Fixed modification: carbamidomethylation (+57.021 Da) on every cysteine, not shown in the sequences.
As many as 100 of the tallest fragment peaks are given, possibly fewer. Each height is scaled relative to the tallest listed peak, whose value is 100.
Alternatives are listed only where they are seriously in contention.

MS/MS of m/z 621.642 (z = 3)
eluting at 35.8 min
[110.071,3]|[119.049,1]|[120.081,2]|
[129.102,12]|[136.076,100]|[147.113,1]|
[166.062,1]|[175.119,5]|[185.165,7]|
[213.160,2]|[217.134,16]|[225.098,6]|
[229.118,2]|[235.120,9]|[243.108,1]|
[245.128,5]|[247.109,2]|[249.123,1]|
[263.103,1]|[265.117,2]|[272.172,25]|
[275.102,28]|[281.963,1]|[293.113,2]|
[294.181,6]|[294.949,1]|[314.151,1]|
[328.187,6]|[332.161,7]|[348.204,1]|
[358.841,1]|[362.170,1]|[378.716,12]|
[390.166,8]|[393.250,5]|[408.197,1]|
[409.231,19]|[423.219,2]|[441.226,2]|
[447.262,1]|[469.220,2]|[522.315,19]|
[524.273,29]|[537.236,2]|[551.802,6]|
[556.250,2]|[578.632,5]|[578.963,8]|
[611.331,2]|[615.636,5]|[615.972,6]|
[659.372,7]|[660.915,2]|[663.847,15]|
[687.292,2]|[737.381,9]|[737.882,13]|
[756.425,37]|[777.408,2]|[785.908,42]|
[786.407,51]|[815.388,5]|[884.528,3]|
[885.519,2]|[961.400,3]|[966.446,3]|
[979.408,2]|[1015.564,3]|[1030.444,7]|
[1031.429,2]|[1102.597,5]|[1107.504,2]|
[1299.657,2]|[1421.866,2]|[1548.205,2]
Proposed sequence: (+42.01)-SYPFSHSMKPHLHPR (0.99)
Mods: acetylation on the N-terminus
Molecular formula: C85H123N25O21S
Theoretical neutral mass: 1861.9046 Da
Explained intensity: 85%
Backbone bonds with an ion: 13 of 14
Precursor neutral mass: 1861.904 Da
Residues whose order the peaks leave open: S5-H6
Interpreted peaks: 175.119 is y1+ +R; 272.172 is y2+ +P; 409.231 is y3+ +H; 522.315 is y4+ +L; 659.372 is y5+ +H; 756.425 is y6+ +P; 378.716 is y6++; 884.528 is y7+ +K; 1015.564 is y8+ +M; 1102.597 is y9+ +S; 551.802 is y9++; 663.847 is y11++ +SH; 737.381 is y12++ +F; 785.908 is y13++ +P; 524.273 is y13+++; 578.632 is y14+++ +Y; 293.113 is b2+ +(+42.01)-SY; 390.166 is b3+ +P; 537.236 is b4+ +F; 979.408 is b8+; 1107.504 is b9+ +K; 611.331 is y10-H2O++; 275.102 is b2-H2O+; 265.117 is a2+; 362.170 is a3+; 615.636 is precursor-H2O+++; 615.972 is precursor-NH3+++; 217.134 is internal PF-CO; 225.098 is internal SH; 235.120 is internal PH; 245.128 is internal PF; 314.151 is internal PFS-H2O; 332.161 is internal PFS; 348.204 is internal PHL; 469.220 is internal PFSH; 556.250 is internal PFSHS; 687.292 is internal PFSHSM; 110.071 is imm H; 120.081 is imm F; 136.076 is imm Y; 578.963 is y14+++ M+1; 737.882 is y12++ M+1; 786.407 is y13++ M+1

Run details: Sample: Homo sapiens. Fragmentation technique: HCD.